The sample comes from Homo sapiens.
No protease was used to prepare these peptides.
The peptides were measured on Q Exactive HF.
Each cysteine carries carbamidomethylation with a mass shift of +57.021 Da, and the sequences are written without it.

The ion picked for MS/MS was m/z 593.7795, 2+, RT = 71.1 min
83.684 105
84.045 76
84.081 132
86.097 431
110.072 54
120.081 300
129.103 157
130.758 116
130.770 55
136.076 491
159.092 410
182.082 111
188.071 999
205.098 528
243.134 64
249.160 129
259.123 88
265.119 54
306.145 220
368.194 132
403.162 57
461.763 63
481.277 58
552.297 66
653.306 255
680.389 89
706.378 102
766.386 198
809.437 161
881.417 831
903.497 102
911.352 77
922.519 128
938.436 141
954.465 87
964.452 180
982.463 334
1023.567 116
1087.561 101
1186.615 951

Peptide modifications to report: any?
No, none.

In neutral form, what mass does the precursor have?
With 1.00728 as the proton mass, (m/z − 1.00728) × 2 = 1185.544 Da.

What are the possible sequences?
FGRYELDTW
Conf.: 99%

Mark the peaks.
881.417	b7
205.098	b2
136.076	imm(Y)
86.097	imm(L/I)
159.092	imm(W)
982.463	b8
120.081	imm(F)
653.306	b5
306.145	y2
766.386	b6
964.452	b8-H2O
954.465	a8
84.045	imm(E-H2O)
243.134	internal EL
403.162	y3-H2O
Further peaks fit a co-eluting peptide: YTLEKMFRV, 2+, precursor 593.82. Ions: b2 265.119, y4 552.297, y5 680.389, y6 809.437, y7 922.519, y8 1023.567